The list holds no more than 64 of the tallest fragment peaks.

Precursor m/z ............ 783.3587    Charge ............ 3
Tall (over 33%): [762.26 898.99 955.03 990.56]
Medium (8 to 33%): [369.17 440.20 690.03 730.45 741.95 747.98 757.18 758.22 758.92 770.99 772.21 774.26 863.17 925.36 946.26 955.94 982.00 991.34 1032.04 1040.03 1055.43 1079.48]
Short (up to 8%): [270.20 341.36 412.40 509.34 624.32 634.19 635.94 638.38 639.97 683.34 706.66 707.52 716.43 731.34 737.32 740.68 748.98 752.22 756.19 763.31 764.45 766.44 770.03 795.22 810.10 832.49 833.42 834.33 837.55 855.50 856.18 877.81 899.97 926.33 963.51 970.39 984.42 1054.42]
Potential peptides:
1. GLVVAPTN(+0.98)GC(+57.02)PNLEDWDGNYR (85%)
2. GLVVAPTNGC(+57.02)PN(+0.98)LEDWDGNYR (5%)
The fragments leave the site open.
PTMs: deamidation on N8 and carbamidomethylation on C10; Mass error: +0.2 ppm; Explained intensity: 37%; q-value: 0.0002; Protein: Trimethylamine methyltransferase (B2M23_02255, A0AAC9QRJ9); Position in protein: 89-109
Matched peaks for the first candidate: 955.03 (y(16)++), 990.56 (y(17)++), 440.20 (b(5)), 690.03 (y(11)++), 369.17 (b(4)), 1040.03 (y(18)++), 925.36 (y(7)), 863.17 (b(16)++), 624.32 (y(5)), 926.33 (y(7) isotope), 1054.42 (y(8)), 270.20 (b(3)), 970.39 (b(10)), 638.38 (b(7))

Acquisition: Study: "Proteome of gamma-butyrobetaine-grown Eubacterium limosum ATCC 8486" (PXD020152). Sample: Eubacterium limosum. Sample details: strain: ATCC 8486; genome: CP019962.1; material: cells; treatment: gamma-butyrobetaine as growth substrate; dose: 50 mM; medium: defined anaerobic low salt medium. Proteins were digested with trypsin. For these measurements the instrument was Orbitrap Fusion. Fragment masses are of low resolution, good to about 0.5 m/z.